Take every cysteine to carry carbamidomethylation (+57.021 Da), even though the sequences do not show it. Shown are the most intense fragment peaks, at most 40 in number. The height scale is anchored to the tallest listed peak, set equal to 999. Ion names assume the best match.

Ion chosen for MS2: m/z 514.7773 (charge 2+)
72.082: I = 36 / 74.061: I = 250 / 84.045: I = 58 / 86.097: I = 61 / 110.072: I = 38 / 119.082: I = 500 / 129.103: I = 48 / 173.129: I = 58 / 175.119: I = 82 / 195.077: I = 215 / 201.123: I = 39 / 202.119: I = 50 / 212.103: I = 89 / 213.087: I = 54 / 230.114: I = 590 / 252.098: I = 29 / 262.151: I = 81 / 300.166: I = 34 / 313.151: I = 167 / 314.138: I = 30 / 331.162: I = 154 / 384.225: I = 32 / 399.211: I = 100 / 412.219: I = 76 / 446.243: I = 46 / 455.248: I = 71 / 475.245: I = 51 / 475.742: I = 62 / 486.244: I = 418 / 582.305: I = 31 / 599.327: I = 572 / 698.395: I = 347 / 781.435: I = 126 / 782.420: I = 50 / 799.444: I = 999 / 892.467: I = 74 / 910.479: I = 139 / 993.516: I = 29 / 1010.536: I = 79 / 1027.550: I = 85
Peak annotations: 175.12: y1 +R | 262.15: y2 +S | 399.21: y3 +H | 486.24: y4 +S | 599.33: y5 +L | 300.17: y5++ | 698.40: y6 +V | 799.44: y7 +T | 230.11: b2 +TQ | 331.16: b3 +T | 582.31: y5-NH3 | 781.44: y7-H2O | 782.42: y7-NH3 | 910.48: y8-NH3 | 455.25: y8-H2O++ | 212.10: b2-H2O | 213.09: b2-NH3 | 313.15: b3-H2O | 314.14: b3-NH3 | 412.22: b4-H2O | 74.06: a1 | 202.12: a2 | 173.13: TV-CO internal | 201.12: TV internal | 72.08: imm V | 84.05: imm Q-NH3 | 86.10: imm L/I | 110.07: imm H
Candidates: {"TQTVLSHSR": "99%"}
PTMs: none; Intensity explained: 79%; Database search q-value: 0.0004; Taxon: Sordaria macrospora; Observed mass: 1027.540 Da

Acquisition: Biological source: Sordaria macrospora. Recorded for this sample: material: mycelium; medium: Sordaria Westergaard's medium with 50 nM biotin and 40 mg/L arginine; time: 4 days growth; treatment: biotin boost 10 µM, 30 min; extract: biotin affinity purification (Strep-Tactin). Digestion was done with trypsin. Note that the instrument was Q Exactive HF. The software merged each recognised isotope cluster into one peak at charge 1.